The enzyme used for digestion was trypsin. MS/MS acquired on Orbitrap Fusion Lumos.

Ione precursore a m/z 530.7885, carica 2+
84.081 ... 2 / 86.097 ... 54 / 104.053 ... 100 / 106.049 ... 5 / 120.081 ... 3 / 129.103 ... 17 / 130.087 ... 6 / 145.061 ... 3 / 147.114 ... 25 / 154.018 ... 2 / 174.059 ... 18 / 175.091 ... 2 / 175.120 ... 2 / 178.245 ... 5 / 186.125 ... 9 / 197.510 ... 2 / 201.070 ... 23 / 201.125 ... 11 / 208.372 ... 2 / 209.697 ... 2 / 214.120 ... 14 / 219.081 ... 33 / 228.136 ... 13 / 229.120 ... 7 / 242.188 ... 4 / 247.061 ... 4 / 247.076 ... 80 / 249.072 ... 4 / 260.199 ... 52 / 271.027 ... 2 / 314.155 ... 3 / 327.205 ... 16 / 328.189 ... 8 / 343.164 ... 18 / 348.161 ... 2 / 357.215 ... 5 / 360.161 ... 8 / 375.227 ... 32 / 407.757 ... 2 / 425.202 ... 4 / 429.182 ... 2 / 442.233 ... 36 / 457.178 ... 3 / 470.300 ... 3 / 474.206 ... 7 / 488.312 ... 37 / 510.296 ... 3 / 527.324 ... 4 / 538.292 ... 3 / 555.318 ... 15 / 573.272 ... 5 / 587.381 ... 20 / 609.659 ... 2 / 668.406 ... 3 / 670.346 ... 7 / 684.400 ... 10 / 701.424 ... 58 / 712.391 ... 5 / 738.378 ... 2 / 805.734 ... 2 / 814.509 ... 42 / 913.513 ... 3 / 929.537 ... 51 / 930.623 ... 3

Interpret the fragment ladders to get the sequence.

The 2+ precursor ion, m/z 530.7885, has neutral mass 1059.562 Da.

We read the y series from the C-terminus, starting from water plus a proton (19.018):
y1 147.114: +128.096 = K
y2 260.199: +113.085 = L/I
y3 375.227: +115.028 = D
y4 488.312: +113.085 = L/I
y5 587.381: +99.069 = V
y6 701.424: +114.043 = N
y7 814.509: +113.085 = L/I
y8 929.537: +115.028 = D
Going from the last y ion to the whole peptide (MH+): 131.03 = M

The b ladder begins at 1.007 (a proton) and is read from the N-terminus:
b2 247.076: +246.069 = a gap consistent with D + M
b3 360.161: +113.085 = L/I
b4 474.206: +114.045 = N
b5 573.272: +99.066 = V

MDINVLDIK is the matched peptide, and its calculated mass is 1059.563 Da. Telling L from I takes more than these masses.

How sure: confident
Annotation: immonium K-NH3 = 84.08 | immonium L/I = 86.10 | immonium M = 104.05 | y1-H2O = 129.10 | y1-NH3 = 130.09 | y1 = 147.11 | int NV-CO = 186.13 | int DI-CO = 201.13 | int NV = 214.12 | a2 = 219.08 | int IN = 228.14 | int DI = 229.12 | y2-H2O = 242.19 | b2 = 247.08 | y2 = 260.20 | int INV = 327.21 | int VLD = 328.19 | int DIN = 343.16 | y3-H2O = 357.22 | b3 = 360.16 | y3 = 375.23 | y7^2+ = 407.76 | int DINV = 442.23 | b4-NH3 = 457.18 | y4-H2O = 470.30 | b4 = 474.21 | y4 = 488.31 | b5 = 573.27 | y5 = 587.38 | y6-NH3 = 684.40 | y6 = 701.42 | y7 = 814.51 | y8 = 929.54